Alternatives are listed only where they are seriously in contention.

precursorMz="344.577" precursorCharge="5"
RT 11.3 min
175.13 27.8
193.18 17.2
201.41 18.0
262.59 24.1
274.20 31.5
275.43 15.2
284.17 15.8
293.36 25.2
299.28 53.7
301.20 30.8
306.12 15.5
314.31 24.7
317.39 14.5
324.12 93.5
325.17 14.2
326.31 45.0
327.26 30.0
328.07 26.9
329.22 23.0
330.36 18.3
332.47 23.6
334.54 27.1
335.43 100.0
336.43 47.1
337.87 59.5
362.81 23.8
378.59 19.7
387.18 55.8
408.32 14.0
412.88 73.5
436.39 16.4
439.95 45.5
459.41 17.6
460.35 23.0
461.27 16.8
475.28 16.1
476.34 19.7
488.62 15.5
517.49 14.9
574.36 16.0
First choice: AHDEKNEAHIGDKVR
ID confidence: 0.98
Modifications: none; Formula: C71H115N25O25; Monoisotopic mass: 1717.8496 Da; Share of listed intensity explained: 26%; Backbone bonds with an ion: 4 of 14
Labelled peaks:
175.13	y1
274.20	y2
574.36	y5
324.12	b3
306.12	b3-H2O
299.28	y8(3+) or b8(3+)
412.88	y7(2+) or b7(2+)

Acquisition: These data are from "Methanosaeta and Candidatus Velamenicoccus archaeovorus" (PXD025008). Recorded for this sample: run type: fraction series; organism: Methanosaeta and Candidatus Velamenicoccus archaeovorus (enrichment culture); material: cells; medium: methanogenic medium with limonene as carbon source; fraction: gel slice 10. Protease: trypsin. The mass spectrometer used was LTQ Orbitrap Velos, with CID as the fragmentation method. Expect fragment mass errors of up to 0.5 m/z.